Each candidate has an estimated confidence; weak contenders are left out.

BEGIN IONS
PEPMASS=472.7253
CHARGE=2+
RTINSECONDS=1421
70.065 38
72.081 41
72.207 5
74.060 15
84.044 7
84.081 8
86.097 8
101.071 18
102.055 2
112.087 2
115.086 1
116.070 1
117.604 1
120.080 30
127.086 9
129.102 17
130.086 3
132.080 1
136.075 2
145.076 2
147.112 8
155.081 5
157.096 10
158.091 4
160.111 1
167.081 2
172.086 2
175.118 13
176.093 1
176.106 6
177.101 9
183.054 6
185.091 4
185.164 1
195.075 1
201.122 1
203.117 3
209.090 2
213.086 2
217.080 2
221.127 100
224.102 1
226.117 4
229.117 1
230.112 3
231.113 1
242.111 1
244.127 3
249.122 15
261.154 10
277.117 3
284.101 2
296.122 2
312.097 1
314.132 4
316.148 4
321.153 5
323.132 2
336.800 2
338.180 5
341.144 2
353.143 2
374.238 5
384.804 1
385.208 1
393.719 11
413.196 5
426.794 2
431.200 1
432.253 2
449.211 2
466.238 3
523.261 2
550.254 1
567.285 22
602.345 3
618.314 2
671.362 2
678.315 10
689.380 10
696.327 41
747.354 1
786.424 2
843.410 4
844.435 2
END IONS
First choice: TFETQYR [0.99]
Modified residues: none; Error: -4.1 ppm; Matched intensity: 51%; Bond coverage: 5 of 6; Precursor neutral mass: 943.436 Da
Peak assignments: 74.060 = a1+ | 84.044 = imm. E-H2O | 101.071 = imm. Q | 102.055 = imm. E | 112.087 = imm. R-NH3 | 120.080 = imm. F | 136.075 = imm. Y | 158.091 = y1-NH3+ | 175.118 = y1+ | 221.127 = a2+ | 230.112 = int TQ | 231.113 = b2-H2O+ | 249.122 = b2+ | 277.117 = int FE | 321.153 = y2-NH3+ | 338.180 = y2+ | 413.196 = y6-H2O++ | 449.211 = y3-NH3+ | 466.238 = y3+ | 550.254 = y4-NH3+ | 567.285 = y4+ | 678.315 = y5-H2O+ | 696.327 = y5+

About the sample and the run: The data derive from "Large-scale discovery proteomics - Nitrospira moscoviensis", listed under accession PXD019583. The sample originates from Nitrospira moscoviensis. The proteins had been digested by trypsin. Instrument: Q Exactive.